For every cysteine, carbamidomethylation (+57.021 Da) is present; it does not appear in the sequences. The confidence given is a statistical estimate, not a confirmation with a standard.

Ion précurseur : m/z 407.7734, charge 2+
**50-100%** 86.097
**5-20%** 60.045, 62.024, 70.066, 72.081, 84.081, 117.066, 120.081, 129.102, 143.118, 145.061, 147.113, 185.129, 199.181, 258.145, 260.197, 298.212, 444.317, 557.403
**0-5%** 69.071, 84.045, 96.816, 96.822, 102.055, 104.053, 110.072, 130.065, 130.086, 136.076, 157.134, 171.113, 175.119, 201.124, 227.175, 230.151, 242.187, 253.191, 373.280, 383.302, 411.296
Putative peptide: SGILALLK, secure, 99%
Molecular formula: C38H71N9O10; Calculated monoisotopic mass: 813.5324 Da; Mass error: -0.2 ppm; Share of listed intensity explained: 79%; Cleavages seen: 6 of 7; Protein's organism: Escherichia coli; Order not shown by the fragments: S1-G2
Peak labels: {"60.045": "a1", "84.081": "imm. K-NH3", "86.097": "imm. L/I", "117.066": "a2", "129.102": "y1-H2O", "130.086": "y1-NH3", "143.118": "int(GI-CO)", "145.061": "b2", "147.113": "y1", "157.134": "int(LA-CO)", "171.113": "int(GI)", "185.129": "int(LA)", "199.181": "int(IL-CO)", "227.175": "int(IL)", "230.151": "a3", "242.187": "y2-H2O", "258.145": "b3", "260.197": "y2", "298.212": "int(ILA)", "373.280": "y3", "411.296": "int(ILAL)", "444.317": "y4", "557.403": "y5"}

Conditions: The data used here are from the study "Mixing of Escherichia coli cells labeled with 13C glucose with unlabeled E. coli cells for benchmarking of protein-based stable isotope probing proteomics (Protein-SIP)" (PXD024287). The origin of the sample is Escherichia coli. Recorded for this sample: strain: K-12; material: cell pellet; medium: M9 minimal medium with glucose. The digesting enzyme was trypsin. Instrument: Q Exactive Plus (fragmentation by HCD).